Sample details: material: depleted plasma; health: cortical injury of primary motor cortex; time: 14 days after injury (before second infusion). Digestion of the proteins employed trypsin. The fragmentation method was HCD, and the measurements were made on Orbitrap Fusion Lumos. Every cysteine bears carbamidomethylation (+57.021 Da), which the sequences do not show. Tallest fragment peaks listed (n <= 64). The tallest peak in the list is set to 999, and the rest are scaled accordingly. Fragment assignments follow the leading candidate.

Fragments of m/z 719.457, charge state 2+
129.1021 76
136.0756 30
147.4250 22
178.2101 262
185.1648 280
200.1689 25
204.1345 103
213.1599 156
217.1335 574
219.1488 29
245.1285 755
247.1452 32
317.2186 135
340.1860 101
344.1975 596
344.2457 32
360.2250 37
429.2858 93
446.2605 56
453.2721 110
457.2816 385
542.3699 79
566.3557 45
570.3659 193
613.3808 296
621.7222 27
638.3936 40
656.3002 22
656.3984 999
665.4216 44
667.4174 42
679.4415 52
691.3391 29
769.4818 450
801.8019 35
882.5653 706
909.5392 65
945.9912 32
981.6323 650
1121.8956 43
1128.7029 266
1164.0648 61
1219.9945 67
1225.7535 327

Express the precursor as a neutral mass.
1436.899 Da [(m/z − 1.00728) × 2].

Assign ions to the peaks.
204.13 y2 +GK, 317.22 y3 +I, 446.26 y4 +E, 656.40 y6 +PL, 769.48 y7 +L, 882.57 y8 +L, 981.63 y9 +V, 1128.70 y10 +F, 1225.75 y11 +P, 613.38 y11^2, 213.16 b2 +IV, 457.28 b4 +PF, 129.10 y1-H2O, 638.39 y6-H2O, 185.16 a2, 429.29 a4, 217.13 internal PF-CO, 219.15 internal FV-CO, 245.13 internal PF, 247.15 internal FV, 340.19 internal PLE, 344.20 internal VPF, 453.27 internal LPLE, 570.37 internal PFVLL, 667.42 internal PFVLLP

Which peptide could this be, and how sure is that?
IVPFVLLPLEIGK
Posterior probability: 99%